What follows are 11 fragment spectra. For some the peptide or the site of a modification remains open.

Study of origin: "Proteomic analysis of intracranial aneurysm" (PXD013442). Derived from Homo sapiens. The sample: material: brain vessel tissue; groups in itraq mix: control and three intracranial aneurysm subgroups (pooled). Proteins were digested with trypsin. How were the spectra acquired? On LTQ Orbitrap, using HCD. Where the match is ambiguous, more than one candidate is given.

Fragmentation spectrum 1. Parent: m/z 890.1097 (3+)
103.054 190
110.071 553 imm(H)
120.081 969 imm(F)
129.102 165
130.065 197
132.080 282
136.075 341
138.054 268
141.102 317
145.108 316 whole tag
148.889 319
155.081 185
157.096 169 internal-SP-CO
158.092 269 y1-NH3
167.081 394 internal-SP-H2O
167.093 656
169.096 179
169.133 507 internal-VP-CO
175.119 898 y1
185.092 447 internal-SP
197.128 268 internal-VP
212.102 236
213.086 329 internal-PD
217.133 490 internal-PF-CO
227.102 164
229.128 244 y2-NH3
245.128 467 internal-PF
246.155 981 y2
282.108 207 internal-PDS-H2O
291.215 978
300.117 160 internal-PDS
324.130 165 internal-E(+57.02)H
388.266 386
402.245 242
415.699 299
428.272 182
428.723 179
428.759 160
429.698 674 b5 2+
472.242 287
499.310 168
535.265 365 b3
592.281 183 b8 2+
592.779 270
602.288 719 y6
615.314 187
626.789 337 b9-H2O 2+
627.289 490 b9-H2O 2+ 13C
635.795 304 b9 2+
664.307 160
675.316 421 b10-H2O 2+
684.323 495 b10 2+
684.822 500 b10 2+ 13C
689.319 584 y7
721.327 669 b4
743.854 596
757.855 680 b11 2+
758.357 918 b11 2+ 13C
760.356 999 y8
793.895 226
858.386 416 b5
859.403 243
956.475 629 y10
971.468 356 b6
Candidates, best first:
- (+144.10)-FNEE(+57.02)HIPDSPFVVPVASPSGDAR, tentative, 40%
- (+144.10)-FNEEH(+57.02)IPDSPFVVPVASPSGDAR, doubtful, 35%

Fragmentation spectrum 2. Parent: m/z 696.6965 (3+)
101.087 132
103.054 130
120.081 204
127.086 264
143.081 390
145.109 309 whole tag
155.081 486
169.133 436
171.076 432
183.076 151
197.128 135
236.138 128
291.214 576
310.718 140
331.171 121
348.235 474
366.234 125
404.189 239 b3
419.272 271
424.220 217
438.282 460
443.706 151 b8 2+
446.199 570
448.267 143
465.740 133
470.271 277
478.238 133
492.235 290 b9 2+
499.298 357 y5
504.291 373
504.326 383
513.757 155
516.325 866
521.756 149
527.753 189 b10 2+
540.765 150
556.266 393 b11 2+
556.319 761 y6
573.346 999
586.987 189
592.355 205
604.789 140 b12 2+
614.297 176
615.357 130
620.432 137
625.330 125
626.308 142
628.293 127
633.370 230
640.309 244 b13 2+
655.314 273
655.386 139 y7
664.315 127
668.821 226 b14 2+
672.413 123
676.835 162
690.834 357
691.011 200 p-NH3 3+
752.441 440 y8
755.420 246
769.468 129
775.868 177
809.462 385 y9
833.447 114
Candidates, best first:
- (+144.10)-SGDRGE(-18.01)TGPAGPAGPVGPVGAR, leaning, 70%
- (+144.10)-SGDRGET(-18.01)GPAGPAGPVGPVGAR, doubtful, 15%

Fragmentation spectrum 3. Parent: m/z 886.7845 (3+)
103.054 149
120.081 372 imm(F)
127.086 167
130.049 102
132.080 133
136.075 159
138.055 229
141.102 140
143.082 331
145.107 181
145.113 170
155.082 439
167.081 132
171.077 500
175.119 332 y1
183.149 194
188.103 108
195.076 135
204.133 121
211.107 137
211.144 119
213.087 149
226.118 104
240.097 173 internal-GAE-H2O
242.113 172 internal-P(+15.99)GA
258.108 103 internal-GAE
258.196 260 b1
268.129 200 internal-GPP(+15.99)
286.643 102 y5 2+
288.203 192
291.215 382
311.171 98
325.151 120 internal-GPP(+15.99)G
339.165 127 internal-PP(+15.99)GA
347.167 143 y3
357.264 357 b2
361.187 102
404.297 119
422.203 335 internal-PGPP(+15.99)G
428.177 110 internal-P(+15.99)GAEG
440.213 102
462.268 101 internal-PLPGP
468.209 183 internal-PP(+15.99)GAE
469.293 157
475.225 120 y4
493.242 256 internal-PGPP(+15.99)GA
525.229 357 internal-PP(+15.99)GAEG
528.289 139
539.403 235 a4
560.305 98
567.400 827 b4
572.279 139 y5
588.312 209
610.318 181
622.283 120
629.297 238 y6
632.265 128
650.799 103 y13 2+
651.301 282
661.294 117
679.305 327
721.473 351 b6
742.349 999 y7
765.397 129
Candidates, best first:
- (+144.10)-IVPLPGPP(+15.99)GAEGLP(+15.99)GSPGFP(+15.99)GPQGDR, doubtful, 15%
- (+144.10)-IVPLPGPP(+15.99)GAEGLPGSP(+15.99)GFP(+15.99)GPQGDR, doubtful, 15%

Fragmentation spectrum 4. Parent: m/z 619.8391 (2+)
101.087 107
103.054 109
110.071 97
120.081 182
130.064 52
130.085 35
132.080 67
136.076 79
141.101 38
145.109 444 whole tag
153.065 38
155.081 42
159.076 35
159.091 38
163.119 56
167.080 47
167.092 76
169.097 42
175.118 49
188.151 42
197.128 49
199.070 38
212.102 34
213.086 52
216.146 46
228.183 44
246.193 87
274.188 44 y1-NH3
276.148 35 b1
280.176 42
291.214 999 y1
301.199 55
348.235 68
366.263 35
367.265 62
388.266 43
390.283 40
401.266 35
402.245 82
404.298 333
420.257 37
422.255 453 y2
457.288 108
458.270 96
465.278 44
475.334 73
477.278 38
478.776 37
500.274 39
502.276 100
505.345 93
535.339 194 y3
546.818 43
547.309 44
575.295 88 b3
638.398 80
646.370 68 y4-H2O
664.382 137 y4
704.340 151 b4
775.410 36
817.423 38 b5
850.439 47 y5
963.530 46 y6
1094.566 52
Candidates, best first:
- (+144.10)-MLE(+57.02)EIMK(+144.10), fairly confident, 90%
Theoretical neutral mass: 1237.6654 Da
Cleavages seen: 6 of 6
Protein: Fibrinogen gamma chain (FGG, P02679)
Stretches of unproven order: none

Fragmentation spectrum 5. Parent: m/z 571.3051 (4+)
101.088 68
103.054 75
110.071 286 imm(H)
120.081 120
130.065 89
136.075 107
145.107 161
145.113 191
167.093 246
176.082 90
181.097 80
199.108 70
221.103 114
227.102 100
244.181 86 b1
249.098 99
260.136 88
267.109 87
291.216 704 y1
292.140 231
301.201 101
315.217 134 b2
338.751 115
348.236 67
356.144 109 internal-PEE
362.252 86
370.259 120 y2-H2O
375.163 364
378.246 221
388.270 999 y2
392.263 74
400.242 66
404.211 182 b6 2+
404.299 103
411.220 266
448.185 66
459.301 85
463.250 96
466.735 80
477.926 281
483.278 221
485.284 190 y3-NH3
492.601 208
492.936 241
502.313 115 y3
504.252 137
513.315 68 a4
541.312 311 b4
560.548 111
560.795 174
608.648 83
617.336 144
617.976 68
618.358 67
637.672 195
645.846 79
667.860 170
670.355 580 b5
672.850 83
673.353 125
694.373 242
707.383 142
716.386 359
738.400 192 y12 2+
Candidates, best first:
- (+144.10)-VAPEEHPTLLTEAPLNPK(+144.10), carrying a potassium ion in place of a proton (+37.956 Da) at an undetermined site, tentative, 40%

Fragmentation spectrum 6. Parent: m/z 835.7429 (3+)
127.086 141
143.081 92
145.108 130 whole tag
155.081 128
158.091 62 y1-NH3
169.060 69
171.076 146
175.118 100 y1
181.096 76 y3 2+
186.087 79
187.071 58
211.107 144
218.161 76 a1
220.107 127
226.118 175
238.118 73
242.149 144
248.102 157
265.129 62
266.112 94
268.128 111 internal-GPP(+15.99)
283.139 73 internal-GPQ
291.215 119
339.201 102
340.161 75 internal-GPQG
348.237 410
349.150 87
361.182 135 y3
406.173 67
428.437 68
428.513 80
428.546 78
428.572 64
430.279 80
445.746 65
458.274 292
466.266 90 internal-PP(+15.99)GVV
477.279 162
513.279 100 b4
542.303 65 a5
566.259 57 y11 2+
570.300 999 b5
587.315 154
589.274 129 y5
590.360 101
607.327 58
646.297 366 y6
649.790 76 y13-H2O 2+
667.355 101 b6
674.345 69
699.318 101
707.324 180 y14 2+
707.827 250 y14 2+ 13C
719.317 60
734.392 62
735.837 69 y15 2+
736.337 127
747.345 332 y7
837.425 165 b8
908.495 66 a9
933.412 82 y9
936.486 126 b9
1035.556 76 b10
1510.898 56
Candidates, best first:
- (+144.10)-TGPP(+15.99)GPP(+15.99)GVVGPQGPTGETGPMGER, leaning, 70%

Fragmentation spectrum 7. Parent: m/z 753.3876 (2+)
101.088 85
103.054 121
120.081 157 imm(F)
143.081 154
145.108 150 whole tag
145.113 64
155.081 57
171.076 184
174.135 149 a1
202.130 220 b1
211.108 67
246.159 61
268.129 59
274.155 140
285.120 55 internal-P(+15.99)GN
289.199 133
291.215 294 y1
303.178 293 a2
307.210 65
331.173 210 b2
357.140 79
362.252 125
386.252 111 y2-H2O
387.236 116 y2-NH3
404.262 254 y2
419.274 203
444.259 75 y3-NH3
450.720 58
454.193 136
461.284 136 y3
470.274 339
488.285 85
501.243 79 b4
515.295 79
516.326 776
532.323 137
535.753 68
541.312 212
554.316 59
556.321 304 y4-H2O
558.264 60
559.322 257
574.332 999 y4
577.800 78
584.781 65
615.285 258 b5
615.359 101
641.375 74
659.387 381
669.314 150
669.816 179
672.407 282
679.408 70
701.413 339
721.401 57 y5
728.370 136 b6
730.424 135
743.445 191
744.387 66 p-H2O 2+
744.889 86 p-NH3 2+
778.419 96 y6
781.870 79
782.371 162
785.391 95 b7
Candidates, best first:
- (+144.10)-GEP(+15.99)GNIGFP(+15.99)GP(+15.99)K(+144.10), tentative, 40%

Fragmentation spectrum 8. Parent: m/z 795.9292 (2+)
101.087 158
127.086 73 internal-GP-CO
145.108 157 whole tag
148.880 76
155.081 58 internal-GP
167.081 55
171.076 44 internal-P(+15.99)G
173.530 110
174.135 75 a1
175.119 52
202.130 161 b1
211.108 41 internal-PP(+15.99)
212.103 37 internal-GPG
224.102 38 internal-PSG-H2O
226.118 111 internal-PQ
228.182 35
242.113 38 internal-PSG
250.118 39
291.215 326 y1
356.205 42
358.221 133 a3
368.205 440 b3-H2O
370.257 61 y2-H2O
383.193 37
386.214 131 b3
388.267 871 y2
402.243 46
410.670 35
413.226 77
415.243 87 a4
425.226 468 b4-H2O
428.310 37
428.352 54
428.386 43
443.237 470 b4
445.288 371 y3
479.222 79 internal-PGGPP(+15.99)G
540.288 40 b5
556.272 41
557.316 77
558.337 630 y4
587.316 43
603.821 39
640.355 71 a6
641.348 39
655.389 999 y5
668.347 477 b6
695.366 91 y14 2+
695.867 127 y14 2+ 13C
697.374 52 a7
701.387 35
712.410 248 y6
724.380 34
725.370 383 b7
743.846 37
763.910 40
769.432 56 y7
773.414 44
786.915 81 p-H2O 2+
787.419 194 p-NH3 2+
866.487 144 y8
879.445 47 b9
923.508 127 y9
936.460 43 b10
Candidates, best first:
- (+144.10)-GPSGPQGPGGPP(+15.99)GPK(+144.10), leaning, 75%

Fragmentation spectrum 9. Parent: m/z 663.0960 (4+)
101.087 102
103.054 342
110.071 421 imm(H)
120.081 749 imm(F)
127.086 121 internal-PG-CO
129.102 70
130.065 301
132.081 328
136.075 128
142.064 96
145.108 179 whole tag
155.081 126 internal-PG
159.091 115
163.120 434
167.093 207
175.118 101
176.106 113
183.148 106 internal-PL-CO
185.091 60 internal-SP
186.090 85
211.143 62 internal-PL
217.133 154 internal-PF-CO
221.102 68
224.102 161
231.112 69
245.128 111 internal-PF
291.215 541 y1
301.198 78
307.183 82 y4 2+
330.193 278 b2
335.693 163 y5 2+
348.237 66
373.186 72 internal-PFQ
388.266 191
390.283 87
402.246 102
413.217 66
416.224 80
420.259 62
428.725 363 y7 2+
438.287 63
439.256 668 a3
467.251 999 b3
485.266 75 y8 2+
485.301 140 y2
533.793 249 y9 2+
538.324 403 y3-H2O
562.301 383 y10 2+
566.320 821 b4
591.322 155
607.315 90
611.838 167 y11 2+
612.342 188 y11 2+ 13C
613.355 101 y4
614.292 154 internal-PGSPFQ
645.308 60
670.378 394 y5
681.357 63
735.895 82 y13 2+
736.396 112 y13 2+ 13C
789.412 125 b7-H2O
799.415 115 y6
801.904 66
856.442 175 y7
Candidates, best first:
- (+144.10)-GQHVPGSPFQFTVGPLGEGGAH(+57.02)K(+144.10), fairly confident, 90%
Theoretical neutral mass: 2648.3703 Da
Cleavages seen: 14 of 22
Stretches of unproven order: G1-Q2, P5-Q10, F11-T12, G20-A21

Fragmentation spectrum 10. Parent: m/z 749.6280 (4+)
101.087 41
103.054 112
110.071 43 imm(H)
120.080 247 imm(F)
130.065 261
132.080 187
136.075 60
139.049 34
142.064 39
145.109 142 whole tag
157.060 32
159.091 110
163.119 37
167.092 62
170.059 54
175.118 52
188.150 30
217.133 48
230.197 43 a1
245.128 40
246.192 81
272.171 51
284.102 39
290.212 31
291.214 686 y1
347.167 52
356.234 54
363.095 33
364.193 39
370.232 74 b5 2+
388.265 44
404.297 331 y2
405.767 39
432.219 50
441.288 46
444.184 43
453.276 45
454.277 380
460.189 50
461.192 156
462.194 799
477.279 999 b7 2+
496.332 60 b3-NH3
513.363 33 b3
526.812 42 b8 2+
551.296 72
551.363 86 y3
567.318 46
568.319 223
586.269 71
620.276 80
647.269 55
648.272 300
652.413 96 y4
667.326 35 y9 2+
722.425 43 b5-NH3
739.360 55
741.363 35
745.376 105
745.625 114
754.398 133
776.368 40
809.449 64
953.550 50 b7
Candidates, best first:
- (+144.10)-LVRPEVDVMC(+57.02)TAFH(+57.02)DNEETFLK(+144.10), doubtful, 25%
- (+144.10)-LVRPEVDVMC(+57.02)TAFHDNE(+57.02)ETFLK(+144.10), doubtful, 5%
- (+144.10)-LVRPEVDVMC(+57.02)TAFHDNEE(+57.02)TFLK(+144.10), doubtful, 5%

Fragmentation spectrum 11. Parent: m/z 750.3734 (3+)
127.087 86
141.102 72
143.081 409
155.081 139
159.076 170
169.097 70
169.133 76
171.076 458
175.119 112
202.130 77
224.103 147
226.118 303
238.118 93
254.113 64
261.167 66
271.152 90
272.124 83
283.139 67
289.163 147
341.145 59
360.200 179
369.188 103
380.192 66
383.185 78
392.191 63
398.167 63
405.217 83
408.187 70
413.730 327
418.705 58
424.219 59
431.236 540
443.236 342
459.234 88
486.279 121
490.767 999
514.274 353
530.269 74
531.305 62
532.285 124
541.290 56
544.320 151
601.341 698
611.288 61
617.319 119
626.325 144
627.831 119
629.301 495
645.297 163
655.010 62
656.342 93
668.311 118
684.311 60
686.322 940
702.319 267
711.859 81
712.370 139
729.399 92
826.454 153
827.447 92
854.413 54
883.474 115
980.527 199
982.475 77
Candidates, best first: unidentified